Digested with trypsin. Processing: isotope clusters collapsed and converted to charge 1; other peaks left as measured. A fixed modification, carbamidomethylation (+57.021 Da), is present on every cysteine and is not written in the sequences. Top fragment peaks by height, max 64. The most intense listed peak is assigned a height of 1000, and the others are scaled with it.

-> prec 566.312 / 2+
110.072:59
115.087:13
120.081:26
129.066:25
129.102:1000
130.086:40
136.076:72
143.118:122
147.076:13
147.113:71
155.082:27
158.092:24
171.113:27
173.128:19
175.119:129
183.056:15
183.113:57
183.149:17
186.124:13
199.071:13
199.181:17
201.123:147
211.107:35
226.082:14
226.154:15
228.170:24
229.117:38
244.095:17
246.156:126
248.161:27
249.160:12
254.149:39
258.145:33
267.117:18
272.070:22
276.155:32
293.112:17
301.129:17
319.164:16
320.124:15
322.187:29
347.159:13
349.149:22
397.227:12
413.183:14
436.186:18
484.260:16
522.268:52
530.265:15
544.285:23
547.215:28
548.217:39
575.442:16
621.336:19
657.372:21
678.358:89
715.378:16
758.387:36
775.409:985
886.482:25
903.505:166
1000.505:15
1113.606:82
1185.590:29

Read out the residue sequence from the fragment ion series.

The precursor m/z of 566.312 at charge 2+ translates to a neutral mass of 1130.609 Da.

y series, read from the C-terminus, starting from water plus a proton (19.018):
y1 175.119: +156.101 = R
y2 246.156: +71.037 = A
y4 522.268: +276.112 = a mass that would fit E + F
y5 621.336: +99.068 = V
y6 678.358: +57.022 = G
y7 775.409: +97.051 = P
y8 903.505: +128.096 = K
From the last y ion to the intact peptide (MH+): 228.11 = a mass that would fit D + L/I, or E + V, or M + P

Putting the steps together: {228.11}KPGV{276.112}AR. This is not a full sequence.

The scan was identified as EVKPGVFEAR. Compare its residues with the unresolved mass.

228.11 = EV (calculated 228.111)
276.112 = FE (calculated 276.111)
Total: 1130.608 Da calculated, 1130.609 Da from the precursor.

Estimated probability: 0.99
Marked peaks: 120.081 is Imm-F, 155.082 is internal-PG, 158.092 is y1-NH3, 175.119 is y1, 201.123 is a2, 211.107 is b2-H2O, 226.154 is internal-KP, 228.170 is internal-VK, 229.117 is b2, 246.156 is y2, 254.149 is internal-PGV, 522.268 is y4, 530.265 is internal-PGVFE, 621.336 is y5, 678.358 is y6, 758.387 is y7-NH3, 775.409 is y7, 903.505 is y8